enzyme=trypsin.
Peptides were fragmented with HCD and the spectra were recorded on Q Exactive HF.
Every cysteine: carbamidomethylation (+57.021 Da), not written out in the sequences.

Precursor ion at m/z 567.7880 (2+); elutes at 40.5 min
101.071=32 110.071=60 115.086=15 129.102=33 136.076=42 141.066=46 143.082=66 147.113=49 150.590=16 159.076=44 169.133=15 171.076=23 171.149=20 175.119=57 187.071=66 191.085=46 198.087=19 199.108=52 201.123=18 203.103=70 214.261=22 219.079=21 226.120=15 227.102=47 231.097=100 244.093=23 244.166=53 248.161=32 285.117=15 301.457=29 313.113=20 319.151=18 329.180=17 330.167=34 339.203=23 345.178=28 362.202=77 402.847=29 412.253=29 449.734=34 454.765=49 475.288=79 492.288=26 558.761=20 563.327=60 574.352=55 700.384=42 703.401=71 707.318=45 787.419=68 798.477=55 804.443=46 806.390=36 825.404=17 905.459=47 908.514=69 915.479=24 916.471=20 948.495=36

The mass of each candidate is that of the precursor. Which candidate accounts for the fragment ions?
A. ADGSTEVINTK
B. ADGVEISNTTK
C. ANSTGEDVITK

ADGSTEVINTK, listed as A.

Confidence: very high, 99%
Ion assignments: 129.102 (y(1)-H2O), 147.113 (y(1)), 159.076 (a(2)), 187.071 (b(2)), 244.093 (b(3)), 248.161 (y(2)), 313.113 (b(4)-H2O), 329.180 (int INT), 330.167 (int TEV), 345.178 (y(3)-NH3), 362.202 (y(3)), 475.288 (y(4)), 574.352 (y(5)), 703.401 (y(6)), 787.419 (y(7)-NH3), 804.443 (y(7)), 948.495 (y(9))